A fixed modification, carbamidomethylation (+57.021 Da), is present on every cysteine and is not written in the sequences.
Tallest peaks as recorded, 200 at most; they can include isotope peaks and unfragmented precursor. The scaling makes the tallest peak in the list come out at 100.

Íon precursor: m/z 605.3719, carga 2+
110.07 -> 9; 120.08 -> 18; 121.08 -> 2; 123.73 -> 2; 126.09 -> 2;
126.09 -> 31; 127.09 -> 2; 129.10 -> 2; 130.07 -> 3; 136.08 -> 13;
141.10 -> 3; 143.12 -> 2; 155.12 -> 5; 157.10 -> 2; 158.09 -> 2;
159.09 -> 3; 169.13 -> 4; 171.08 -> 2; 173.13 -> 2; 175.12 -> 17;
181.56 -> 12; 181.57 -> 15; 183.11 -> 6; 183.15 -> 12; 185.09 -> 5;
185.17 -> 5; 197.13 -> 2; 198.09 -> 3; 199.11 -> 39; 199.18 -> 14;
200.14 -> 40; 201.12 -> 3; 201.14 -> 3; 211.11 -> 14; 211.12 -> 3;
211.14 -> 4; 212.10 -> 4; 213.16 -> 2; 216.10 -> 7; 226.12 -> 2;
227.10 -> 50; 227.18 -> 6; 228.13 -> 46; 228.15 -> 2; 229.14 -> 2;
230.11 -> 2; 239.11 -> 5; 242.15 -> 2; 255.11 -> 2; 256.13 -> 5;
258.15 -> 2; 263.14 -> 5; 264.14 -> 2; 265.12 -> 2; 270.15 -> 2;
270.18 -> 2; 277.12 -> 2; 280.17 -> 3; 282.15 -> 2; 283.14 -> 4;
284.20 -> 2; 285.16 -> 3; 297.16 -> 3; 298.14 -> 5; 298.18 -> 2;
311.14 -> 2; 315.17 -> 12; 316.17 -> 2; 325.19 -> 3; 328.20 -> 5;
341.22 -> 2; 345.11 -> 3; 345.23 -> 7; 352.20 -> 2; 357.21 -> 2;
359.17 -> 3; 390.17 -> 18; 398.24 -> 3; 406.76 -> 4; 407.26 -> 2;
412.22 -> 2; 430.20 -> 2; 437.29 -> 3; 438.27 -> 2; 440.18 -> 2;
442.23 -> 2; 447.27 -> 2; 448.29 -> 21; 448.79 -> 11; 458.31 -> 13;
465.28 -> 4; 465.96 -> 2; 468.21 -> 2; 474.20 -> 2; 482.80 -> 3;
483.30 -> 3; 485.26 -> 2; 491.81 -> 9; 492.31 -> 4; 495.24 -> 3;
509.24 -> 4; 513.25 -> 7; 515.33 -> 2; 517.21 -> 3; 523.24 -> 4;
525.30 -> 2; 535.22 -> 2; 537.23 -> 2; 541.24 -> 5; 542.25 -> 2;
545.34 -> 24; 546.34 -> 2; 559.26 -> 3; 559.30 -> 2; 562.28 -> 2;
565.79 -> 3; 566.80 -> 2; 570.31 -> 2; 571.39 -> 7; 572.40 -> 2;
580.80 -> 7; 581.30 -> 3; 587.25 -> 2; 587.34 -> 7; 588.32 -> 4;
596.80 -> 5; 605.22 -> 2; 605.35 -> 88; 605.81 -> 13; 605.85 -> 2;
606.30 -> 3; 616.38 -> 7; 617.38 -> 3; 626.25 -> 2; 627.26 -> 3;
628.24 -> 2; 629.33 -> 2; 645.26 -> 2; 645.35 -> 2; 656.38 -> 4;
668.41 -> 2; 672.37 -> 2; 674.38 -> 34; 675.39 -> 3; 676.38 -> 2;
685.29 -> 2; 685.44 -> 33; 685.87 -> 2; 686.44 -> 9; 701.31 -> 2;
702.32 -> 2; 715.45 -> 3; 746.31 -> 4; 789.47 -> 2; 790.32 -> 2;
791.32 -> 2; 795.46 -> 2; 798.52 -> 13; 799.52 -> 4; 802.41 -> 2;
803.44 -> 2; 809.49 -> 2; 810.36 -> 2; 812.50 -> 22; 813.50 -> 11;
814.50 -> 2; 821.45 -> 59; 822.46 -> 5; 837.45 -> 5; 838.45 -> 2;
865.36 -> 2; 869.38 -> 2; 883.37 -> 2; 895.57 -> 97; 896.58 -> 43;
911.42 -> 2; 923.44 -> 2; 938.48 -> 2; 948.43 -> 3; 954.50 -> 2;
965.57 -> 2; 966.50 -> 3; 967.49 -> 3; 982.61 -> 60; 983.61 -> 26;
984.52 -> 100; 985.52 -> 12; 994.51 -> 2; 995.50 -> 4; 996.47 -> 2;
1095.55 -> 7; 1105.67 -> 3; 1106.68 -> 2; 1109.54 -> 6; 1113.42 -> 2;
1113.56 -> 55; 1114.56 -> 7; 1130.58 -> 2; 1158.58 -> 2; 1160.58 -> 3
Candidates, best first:
* NLSPINLLK[+42.0106]R | 99%
Formula: C54H96N16O15
Error: +4.2 ppm
Matched intensity: 36%
Protein's organism: Saccharomyces cerevisiae
Peaks accounted for:
m/z 126.09: K(ac)-NH3 immonium
m/z 127.09: K(ac)-NH3 immonium 13C
m/z 143.12: K(ac) immonium
m/z 158.09: y(1)-NH3
m/z 175.12: y(1)
m/z 200.14: a(2)
m/z 201.14: a(2) 13C
m/z 211.11: b(2)-NH3
m/z 228.13: b(2)
m/z 229.14: b(2) 13C
m/z 280.17: LSP-H2O internal
m/z 297.16: b(3)-H2O
m/z 298.14: b(3)-NH3
m/z 298.18: LSP internal
m/z 315.17: b(3)
m/z 316.17: b(3) 13C
m/z 325.19: PIN internal
m/z 328.20: y(2)-NH3
m/z 341.22: INL internal
m/z 345.23: y(2)
m/z 412.22: b(4)
m/z 438.27: PINL internal
m/z 448.29: y(7)^2
m/z 448.79: y(7)^2 13C
m/z 458.31: y(3)
m/z 482.80: y(8)-H2O^2
m/z 483.30: y(8)-NH3^2
m/z 491.81: y(8)^2
m/z 492.31: y(8)^2 13C
m/z 525.30: b(5)
m/z 571.39: y(4)
m/z 572.40: y(4) 13C
m/z 668.41: y(5)-NH3
m/z 685.44: y(5)
m/z 686.44: y(5) 13C
m/z 798.52: y(6)
m/z 799.52: y(6) 13C
m/z 895.57: y(7)
m/z 896.58: y(7) 13C
m/z 965.57: y(8)-NH3
m/z 982.61: y(8)
m/z 983.61: y(8) 13C

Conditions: Source species: Saccharomyces cerevisiae. Sample conditions: material: cells; medium: medium lacking leucine and uracil. The digesting enzyme was trypsin. Spectra from Orbitrap Eclipse, fragmentation method HCD.